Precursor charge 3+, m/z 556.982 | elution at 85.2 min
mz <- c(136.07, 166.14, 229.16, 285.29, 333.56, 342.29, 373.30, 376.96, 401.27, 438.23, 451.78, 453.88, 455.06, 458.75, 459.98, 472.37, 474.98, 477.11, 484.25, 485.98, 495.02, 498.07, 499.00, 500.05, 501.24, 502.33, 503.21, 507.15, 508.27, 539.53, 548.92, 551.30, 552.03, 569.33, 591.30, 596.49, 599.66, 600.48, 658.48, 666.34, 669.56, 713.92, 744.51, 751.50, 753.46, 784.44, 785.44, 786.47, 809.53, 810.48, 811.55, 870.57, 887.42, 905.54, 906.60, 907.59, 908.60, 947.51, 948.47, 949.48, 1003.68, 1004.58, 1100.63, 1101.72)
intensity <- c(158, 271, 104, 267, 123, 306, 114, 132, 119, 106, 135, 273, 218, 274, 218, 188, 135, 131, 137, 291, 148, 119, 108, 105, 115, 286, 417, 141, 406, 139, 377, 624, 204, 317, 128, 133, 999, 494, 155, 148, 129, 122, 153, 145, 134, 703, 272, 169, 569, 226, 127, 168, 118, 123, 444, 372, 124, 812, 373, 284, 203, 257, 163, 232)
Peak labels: 484.25 (y4); 809.53 (y7 +PVE); 906.60 (y8 +P); 453.88 (y8(2+)); 1003.68 (y9 +P); 502.33 (y9(2+)); 1100.63 (y10 +P); 599.66 (y11(2+) +P); 401.27 (b4); 472.37 (b5 +A); 569.33 (b6 +P); 666.34 (b7 +P); 373.30 (b8-H2O(2+) or a4); 810.48 (y7 M+1)
Candidates, best first:
#1 ATEVAPPPPPVEVPIR 0.90
Formula: C77H125N19O22
Matched intensity: 27%
Backbone bonds with an ion: 7 of 15
Source protein: Chromodomain-helicase-DNA-binding protein 4 (CHD4, Q14839)
Species: Homo sapiens
Observed mass: 1667.924 Da
Termini: one end was not made by the enzyme
Order not fixed by the main ion series: A1-V4, P10-E12, V13-R16

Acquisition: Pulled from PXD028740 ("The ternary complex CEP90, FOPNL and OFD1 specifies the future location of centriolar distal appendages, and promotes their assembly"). The analysed material came from Homo sapiens. The peptides result from digestion with trypsin. Spectra were acquired by CID fragmentation; the instrument was Orbitrap Fusion. Fragment masses are of low resolution, good to about 0.5 m/z.